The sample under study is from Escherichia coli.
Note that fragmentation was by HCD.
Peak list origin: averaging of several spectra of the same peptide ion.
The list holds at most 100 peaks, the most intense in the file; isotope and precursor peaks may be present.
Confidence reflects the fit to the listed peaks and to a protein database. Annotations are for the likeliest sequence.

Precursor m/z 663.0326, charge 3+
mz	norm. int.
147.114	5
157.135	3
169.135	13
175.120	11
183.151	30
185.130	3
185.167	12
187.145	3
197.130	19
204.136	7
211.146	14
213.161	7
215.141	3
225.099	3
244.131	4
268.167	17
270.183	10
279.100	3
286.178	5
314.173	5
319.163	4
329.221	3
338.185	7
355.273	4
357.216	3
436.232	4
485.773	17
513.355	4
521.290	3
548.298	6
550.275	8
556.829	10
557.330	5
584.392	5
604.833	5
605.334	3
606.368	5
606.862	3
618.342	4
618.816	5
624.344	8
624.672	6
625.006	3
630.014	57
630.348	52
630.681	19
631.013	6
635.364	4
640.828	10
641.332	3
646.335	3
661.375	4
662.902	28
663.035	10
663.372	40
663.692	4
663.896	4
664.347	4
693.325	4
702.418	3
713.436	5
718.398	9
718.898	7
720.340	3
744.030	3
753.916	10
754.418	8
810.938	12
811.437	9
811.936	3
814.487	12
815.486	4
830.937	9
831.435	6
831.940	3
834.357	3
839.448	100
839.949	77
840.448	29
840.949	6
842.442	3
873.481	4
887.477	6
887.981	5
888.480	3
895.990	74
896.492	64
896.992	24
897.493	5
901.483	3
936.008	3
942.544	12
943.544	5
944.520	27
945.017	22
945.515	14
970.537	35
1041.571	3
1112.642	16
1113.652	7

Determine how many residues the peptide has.
The peptide is 18 residues long.

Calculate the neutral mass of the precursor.
Result 1986.076 Da; calc: (m/z − 1.00728) × 3.

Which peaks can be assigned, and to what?
  175.120 y1
  604.833 y10(2+)
  661.375 y11(2+)
  718.398 y12(2+)
  753.916 y13(2+)
  810.938 y14(2+)
  839.448 y15(2+)
  895.990 y16(2+)
  944.520 y17(2+)
  630.014 y17(3+)
  197.130 b2
  830.937 y15-17(2+)
  887.477 y16-17(2+)
  936.008 y17-17(2+)
  169.135 a2
  663.035 precursor(3+)
  183.151 int(PL-28)
  211.146 int(PL)
  268.167 int(PLG)
  605.334 y10(2+) isotope
  630.348 y17(3+) isotope
  630.681 y17(3+) 2nd isotope
  631.013 y17(3+) 3rd isotope
  718.898 y12(2+) isotope
  754.418 y13(2+) isotope
  811.437 y14(2+) isotope
  811.936 y14(2+) 2nd isotope
  831.435 y15-17(2+) isotope
  831.940 y15-17(2+) 2nd isotope
  839.949 y15(2+) isotope
  840.448 y15(2+) 2nd isotope
  840.949 y15(2+) 3rd isotope
  887.981 y16-17(2+) isotope
  888.480 y16-17(2+) 2nd isotope
  896.492 y16(2+) isotope
  896.992 y16(2+) 2nd isotope
  897.493 y16(2+) 3rd isotope
  945.017 y17(2+) isotope
  945.515 y17(2+) 2nd isotope

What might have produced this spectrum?
VPLGNANLIGREELQHAR (confident, 99%)